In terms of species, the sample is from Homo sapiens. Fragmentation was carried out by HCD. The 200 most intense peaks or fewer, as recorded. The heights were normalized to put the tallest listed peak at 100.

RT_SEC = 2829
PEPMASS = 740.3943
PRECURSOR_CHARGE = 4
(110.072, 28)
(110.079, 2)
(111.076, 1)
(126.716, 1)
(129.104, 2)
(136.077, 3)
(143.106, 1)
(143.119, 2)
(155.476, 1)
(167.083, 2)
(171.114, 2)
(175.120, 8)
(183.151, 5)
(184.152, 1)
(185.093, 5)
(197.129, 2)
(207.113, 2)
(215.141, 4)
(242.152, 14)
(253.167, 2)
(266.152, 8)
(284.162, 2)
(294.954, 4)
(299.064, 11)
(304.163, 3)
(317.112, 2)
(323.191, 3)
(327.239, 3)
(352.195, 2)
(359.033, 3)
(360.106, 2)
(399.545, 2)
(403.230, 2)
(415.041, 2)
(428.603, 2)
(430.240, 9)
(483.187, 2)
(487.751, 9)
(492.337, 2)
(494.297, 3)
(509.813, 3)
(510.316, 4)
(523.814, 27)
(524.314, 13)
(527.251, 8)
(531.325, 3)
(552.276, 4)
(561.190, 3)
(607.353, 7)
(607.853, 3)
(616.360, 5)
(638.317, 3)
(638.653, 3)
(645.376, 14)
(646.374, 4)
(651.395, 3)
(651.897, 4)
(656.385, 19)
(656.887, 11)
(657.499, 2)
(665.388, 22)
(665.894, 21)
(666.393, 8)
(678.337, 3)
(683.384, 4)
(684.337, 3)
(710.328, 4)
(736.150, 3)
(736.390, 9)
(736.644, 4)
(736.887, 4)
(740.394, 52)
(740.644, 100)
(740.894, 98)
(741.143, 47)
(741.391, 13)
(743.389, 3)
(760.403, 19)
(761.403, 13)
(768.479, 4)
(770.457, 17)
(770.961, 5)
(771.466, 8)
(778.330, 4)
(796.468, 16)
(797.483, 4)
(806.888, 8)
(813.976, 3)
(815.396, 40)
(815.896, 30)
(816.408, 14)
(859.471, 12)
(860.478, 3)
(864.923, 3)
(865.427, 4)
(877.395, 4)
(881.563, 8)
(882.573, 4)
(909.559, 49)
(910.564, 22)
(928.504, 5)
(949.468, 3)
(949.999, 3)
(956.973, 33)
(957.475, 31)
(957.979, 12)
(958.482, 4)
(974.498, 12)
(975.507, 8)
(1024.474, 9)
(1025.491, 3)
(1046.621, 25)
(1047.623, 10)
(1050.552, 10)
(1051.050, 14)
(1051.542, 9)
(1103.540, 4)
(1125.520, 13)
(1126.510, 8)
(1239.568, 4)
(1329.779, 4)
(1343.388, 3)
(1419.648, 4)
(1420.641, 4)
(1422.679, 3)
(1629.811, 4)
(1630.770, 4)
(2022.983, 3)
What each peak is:
110.072: H immonium
111.076: H immonium isotope
143.119: IG-CO internal
167.083: PS-H2O internal
171.114: IG internal
175.120: y1
185.093: PS internal
197.129: VP internal
253.167: b2-NH3
266.152: PSV-H2O internal
284.162: PSV internal
304.163: y2
317.112: SND internal
323.191: y5++
360.106: DED internal
403.230: y3
430.240: y7++
487.751: y8++
523.814: b9++
524.314: b9++ isotope
527.251: PISND internal
531.325: y4
552.276: y9++
638.317: y17+++
638.653: y17+++ isotope
645.376: y5
646.374: y5 isotope
656.385: b12-H2O++
656.887: b12-H2O++ isotope
665.388: b12++
665.894: b12++ isotope
666.393: b12++ 2nd isotope
683.384: b6
710.328: y12++
740.394: precursor++++
740.644: precursor++++ isotope
740.894: precursor++++ 2nd isotope
741.143: precursor++++ 3rd isotope
760.403: y6
761.403: y6 isotope
768.479: a7
770.457: b14++
770.961: b14++ isotope
771.466: b14++ 2nd isotope
796.468: b7
806.888: y14-NH3++
813.976: b15++
815.396: y14++
815.896: y14++ isotope
859.471: y7
860.478: y7 isotope
864.923: y15++
865.427: y15++ isotope
881.563: a8
882.573: a8 isotope
909.559: b8
910.564: b8 isotope
928.504: b17++
956.973: y17++
957.475: y17++ isotope
957.979: y17++ 2nd isotope
958.482: y17++ 3rd isotope
974.498: y8
975.507: y8 isotope
1025.491: y18++
1046.621: b9
1047.623: b9 isotope
1050.552: b19++
1051.050: b19++ isotope
1103.540: y9
1329.779: b12
1419.648: y12
1420.641: y12 isotope
Sequence: LREIGNLLHPSVPISNDEDVDNKVER
Confidence: near certain, 99%
Next best: none
Modified residues: none; Chemical formula: C126H208N38O44; Monoisotopic mass: 2957.5207 Da; Precursor error: +9.3 ppm; Bonds covered: 17 of 25; Organism: Homo sapiens; Order not shown by the fragments: L1-N6, P10-S11, P13-I14, N16-D17